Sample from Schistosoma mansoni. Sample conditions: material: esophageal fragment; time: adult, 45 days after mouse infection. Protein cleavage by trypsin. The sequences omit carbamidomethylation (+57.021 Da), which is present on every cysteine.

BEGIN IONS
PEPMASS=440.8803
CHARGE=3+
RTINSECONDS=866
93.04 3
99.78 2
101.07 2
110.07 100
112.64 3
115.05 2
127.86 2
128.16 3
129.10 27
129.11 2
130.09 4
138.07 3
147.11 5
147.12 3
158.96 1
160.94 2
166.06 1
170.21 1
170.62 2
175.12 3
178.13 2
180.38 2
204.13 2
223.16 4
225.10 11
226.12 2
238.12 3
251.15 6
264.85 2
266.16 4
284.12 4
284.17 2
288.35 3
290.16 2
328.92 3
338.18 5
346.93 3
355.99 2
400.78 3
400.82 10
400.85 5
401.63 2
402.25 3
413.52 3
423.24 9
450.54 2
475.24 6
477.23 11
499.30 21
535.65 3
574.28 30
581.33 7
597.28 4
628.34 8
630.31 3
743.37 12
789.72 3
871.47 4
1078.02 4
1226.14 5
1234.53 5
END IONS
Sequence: HSIHASNPGESGK (99%)
Modifications: none
Molecular formula: C54H85N19O20
Mass error: -2.1 ppm
Explained intensity: 55%
Cleavages seen: 7 of 12
Precursor neutral mass: 1319.619 Da
Labelled peaks: [(147.11, "y1"), (204.13, "y2"), (477.23, "y5"), (574.28, "y6"), (225.10, "b2"), (338.18, "b3"), (475.24, "b4"), (238.12, "b4++"), (129.10, "y1-H2O"), (130.09, "y1-NH3"), (223.16, "IH-CO internal"), (251.15, "IH internal"), (284.12, "PGE internal"), (110.07, "imm(H)")]
Probably mixed in: HSSHKDEPINR, charge 3, m/z 440.55; its peaks: y1 175.12, y3 402.25, y4 499.30, y5 628.34, y6 743.37